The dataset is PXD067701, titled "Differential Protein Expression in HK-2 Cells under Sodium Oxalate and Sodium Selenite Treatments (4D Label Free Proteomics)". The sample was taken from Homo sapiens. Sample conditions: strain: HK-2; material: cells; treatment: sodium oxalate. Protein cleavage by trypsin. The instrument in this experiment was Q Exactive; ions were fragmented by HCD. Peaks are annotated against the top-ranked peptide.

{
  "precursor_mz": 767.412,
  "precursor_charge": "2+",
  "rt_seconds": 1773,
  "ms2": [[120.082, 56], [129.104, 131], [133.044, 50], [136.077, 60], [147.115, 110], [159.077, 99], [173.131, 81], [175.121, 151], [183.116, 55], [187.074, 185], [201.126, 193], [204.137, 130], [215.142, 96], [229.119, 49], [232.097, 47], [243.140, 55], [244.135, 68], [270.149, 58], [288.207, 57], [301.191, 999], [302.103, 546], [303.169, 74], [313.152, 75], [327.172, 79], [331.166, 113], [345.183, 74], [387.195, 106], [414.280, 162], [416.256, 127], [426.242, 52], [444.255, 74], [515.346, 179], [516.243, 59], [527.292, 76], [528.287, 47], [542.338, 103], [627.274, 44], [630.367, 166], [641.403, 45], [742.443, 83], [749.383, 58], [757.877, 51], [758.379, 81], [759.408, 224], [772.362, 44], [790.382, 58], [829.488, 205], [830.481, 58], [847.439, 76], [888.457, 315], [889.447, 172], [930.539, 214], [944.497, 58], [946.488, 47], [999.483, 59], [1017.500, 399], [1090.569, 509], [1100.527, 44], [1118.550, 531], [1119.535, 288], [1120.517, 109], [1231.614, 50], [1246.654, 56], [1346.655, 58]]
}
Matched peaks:
  301.191 y(3)
  1090.569 y(10)
  930.539 y(9)
  829.488 y(8)
  201.126 b(2)
  414.280 y(4)
  129.104 y(1)-H2O
  204.137 y(2)
  416.256 a(5)
  331.166 int(SSGV)
  147.115 y(1)
  542.338 y(5)
  742.443 y(7)
  173.131 a(2)
  327.172 b(4)-H2O
  444.255 b(5)
  345.183 b(4)
  270.149 b(3)-H2O
  1246.654 y(12)
  183.116 b(2)-H2O
  426.242 b(5)-H2O
  133.044 immonium C(cam)
  232.097 int(SSG)
  641.403 y(6)
Top hit: LSSGVC(cam)TSTVQLPGK, 0.99
Elemental formula: C64H112N18O23S | Monoisotopic mass: 1532.7868 Da | Explained intensity: 43% | Backbone bonds with an ion: 13 of 14 | Species: Homo sapiens | Precursor neutral mass: 1532.809 Da | Peptide ends: one end was not made by the enzyme